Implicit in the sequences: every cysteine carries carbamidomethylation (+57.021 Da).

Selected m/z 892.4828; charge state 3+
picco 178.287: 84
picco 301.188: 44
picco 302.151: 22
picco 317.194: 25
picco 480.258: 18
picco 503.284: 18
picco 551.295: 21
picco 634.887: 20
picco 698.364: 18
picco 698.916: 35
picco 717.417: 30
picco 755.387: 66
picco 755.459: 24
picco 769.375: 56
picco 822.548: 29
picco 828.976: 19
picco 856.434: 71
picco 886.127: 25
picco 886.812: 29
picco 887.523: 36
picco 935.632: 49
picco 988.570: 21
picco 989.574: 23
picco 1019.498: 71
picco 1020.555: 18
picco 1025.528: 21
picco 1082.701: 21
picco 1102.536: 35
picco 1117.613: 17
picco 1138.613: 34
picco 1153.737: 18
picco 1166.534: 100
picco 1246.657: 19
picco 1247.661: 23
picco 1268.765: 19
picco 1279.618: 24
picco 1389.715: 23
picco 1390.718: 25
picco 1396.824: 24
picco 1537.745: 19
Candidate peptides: {"ILGLKPTVIFADQIM(+15.99)YTGFAYAAR": "99%"}
Modifications: oxidation on M15 | Mass error: +2.7 ppm | Share of listed intensity explained: 57% | Backbone bonds with an ion: 14 of 23 | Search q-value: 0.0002 | Organism: Escherichia coli
Fragment assignments:
- 317.19: y3
- 480.26: y4
- 551.30: y5
- 634.89: b12(2+)
- 698.36: y6
- 698.92: b13(2+)
- 755.39: y7
- 755.46: b14(2+)
- 822.55: b8
- 828.98: b15(2+)
- 856.43: y8
- 886.81: p-NH3(3+)
- 935.63: b9
- 1019.50: y9
- 1082.70: b10
- 1102.54: y10-CH4SO
- 1153.74: b11
- 1166.53: y10
- 1268.77: b12
- 1279.62: y11
- 1396.82: b13

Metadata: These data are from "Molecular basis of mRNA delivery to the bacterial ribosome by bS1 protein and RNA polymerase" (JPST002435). The sample material stems from Escherichia coli. Sample conditions: fraction: peptide SEC fraction 7. The peptides come from proteins digested with trypsin. The measurements used Orbitrap Fusion Lumos as the mass spectrometer and HCD for fragmentation.